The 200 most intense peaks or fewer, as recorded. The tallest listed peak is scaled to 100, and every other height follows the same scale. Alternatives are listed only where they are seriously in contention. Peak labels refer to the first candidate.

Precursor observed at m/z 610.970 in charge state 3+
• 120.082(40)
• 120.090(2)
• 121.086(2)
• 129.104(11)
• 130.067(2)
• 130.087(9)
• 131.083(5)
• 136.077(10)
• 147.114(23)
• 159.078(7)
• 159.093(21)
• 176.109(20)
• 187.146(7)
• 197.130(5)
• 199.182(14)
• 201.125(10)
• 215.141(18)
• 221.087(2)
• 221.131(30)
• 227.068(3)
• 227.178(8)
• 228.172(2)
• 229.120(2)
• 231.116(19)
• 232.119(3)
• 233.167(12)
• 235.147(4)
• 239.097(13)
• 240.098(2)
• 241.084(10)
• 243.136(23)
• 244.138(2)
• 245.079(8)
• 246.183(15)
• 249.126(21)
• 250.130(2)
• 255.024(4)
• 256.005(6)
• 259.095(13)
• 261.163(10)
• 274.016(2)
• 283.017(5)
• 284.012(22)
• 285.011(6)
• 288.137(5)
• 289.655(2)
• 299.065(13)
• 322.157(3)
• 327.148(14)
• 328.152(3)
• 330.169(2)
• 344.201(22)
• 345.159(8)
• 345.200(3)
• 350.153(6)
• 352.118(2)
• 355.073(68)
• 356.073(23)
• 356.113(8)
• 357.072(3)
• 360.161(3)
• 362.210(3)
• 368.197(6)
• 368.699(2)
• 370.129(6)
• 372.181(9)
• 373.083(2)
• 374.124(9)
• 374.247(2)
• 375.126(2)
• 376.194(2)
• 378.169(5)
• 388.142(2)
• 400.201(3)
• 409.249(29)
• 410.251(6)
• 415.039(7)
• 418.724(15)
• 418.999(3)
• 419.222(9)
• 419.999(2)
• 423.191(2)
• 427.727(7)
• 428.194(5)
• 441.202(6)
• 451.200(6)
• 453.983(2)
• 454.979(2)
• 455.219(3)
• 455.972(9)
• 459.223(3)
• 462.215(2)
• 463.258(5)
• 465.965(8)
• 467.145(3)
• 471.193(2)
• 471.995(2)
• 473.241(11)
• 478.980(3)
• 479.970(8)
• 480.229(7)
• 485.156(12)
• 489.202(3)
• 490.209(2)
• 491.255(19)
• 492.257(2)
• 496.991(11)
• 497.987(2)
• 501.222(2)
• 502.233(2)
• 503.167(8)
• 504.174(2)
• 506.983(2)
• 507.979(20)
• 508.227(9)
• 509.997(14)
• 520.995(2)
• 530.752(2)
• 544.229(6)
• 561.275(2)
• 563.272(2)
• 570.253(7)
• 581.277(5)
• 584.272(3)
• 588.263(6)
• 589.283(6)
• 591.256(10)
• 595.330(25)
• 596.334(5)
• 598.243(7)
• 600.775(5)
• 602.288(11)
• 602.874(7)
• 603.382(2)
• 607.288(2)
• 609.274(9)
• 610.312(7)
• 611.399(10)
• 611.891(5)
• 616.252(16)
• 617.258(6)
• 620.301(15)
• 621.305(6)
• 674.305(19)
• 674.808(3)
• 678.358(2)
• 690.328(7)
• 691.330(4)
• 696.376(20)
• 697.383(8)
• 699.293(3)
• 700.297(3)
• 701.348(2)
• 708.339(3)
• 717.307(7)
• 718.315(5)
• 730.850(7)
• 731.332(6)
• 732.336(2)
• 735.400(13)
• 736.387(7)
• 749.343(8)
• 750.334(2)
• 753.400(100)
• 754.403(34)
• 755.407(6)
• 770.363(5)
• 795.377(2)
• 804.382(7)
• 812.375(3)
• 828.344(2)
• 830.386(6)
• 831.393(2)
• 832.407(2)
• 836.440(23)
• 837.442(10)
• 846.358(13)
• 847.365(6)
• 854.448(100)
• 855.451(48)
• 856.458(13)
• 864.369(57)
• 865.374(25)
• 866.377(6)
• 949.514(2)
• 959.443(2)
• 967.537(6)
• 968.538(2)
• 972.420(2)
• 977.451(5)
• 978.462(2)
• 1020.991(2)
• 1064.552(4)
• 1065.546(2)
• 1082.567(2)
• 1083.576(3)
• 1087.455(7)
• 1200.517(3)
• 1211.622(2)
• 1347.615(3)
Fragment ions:
120.082  immonium F
121.086  immonium F isotope
129.104  y1-H2O+
130.087  y1-NH3+
131.083  internal TG-CO
136.077  immonium Y
147.114  y1+
159.078  internal TG
159.093  immonium W
187.146  internal TL-CO
197.130  internal TL-H2O
201.125  internal DI-CO
215.141  internal TL
221.131  a2+
227.068  internal ED-H2O
228.172  y2-H2O+
229.120  internal DI
231.116  b2-H2O+
232.119  b2-H2O+ isotope
241.084  internal EE-H2O
243.136  internal LE
244.138  internal LE isotope
245.079  internal ED
246.183  y2+
249.126  b2+
250.130  b2+ isotope
259.095  internal EE
288.137  internal TW
289.655  y4-NH3++
322.157  internal WY-CO
327.148  internal GTW-H2O
328.152  internal GTW-H2O isotope
330.169  internal DIT
344.201  b3-H2O+
345.159  internal GTW
350.153  internal WY
356.113  internal EED-H2O
362.210  b3+
368.197  y6-H2O++
368.699  y6-H2O++ isotope
370.129  internal EEE-H2O
372.181  internal LEE
374.124  internal EED
375.126  internal EED isotope
388.142  internal EEE
409.249  y3+
410.251  y3+ isotope
418.724  y7-H2O++
419.222  y7-H2O++ isotope
427.727  y7++
451.200  internal TWY
463.258  a4+
473.241  b4-H2O+
491.255  b4+
492.257  b4+ isotope
501.222  internal LEEE
503.167  internal EEED
504.174  internal EEED isotope
508.227  internal GTWY
595.330  y4+
596.334  y4+ isotope
602.288  b5-H2O+
620.301  b5+
621.305  b5+ isotope
696.376  y5+
697.383  y5+ isotope
731.332  b6-H2O+
732.336  b6-H2O+ isotope
749.343  b6+
753.400  y6+
754.403  y6+ isotope
755.407  y6+ 2nd isotope
836.440  y7-H2O+
837.442  y7-H2O+ isotope
846.358  b7-H2O+
847.365  b7-H2O+ isotope
854.448  y7+
855.451  y7+ isotope
856.458  y7+ 2nd isotope
864.369  b7+
865.374  b7+ isotope
866.377  b7+ 2nd isotope
959.443  b8-H2O+
967.537  y8+
968.538  y8+ isotope
977.451  b8+
978.462  b8+ isotope
1064.552  y9-H2O+
1082.567  y9+
1083.576  y9+ isotope
Top hit: FTLEEEDITGTWYVK [almost certain, 99%]
Neutral mass: 1829.888 Da

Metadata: The biological material was derived from Homo sapiens. The technique used to fragment the peptides was HCD.